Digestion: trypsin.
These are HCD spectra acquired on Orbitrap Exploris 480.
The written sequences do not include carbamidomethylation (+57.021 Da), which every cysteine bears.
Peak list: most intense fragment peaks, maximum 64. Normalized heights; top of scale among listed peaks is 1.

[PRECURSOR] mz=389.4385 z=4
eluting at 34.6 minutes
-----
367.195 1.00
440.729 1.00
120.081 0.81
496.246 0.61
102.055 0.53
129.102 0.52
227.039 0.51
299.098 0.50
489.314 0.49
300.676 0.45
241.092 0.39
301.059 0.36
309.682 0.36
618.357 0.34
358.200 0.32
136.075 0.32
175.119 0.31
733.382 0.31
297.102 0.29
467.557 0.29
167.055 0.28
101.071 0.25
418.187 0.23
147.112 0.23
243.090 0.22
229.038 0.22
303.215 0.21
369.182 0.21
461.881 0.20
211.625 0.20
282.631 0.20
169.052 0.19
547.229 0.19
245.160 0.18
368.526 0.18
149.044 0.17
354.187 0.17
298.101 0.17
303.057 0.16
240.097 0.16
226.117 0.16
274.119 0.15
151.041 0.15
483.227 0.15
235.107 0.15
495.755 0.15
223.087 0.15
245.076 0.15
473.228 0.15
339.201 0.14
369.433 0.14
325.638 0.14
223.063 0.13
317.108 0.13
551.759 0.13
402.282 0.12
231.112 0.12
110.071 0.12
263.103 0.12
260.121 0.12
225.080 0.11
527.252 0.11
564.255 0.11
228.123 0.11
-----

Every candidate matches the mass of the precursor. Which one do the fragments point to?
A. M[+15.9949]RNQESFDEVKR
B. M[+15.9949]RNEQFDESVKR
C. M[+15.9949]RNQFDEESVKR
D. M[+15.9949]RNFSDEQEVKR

B

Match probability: 99%
Peak labels: 101.071: imm(Q), 102.055: imm(E), 120.081: imm(F), 175.119: y1, 235.107: internal-FD-CO, 245.076: internal-DE, 245.160: y4++, 263.103: internal-FD, 274.119: b4++, 300.676: y5-H2O++, 303.215: y2, 309.682: y5++, 354.187: b3-CH4SO, 367.195: y6++, 402.282: y3, 418.187: b3, 440.729: y7++, 483.227: b4-CH4SO, 489.314: y4, 495.755: y8-H2O++, 496.246: y8-NH3++, 547.229: b4, 618.357: y5, 733.382: y6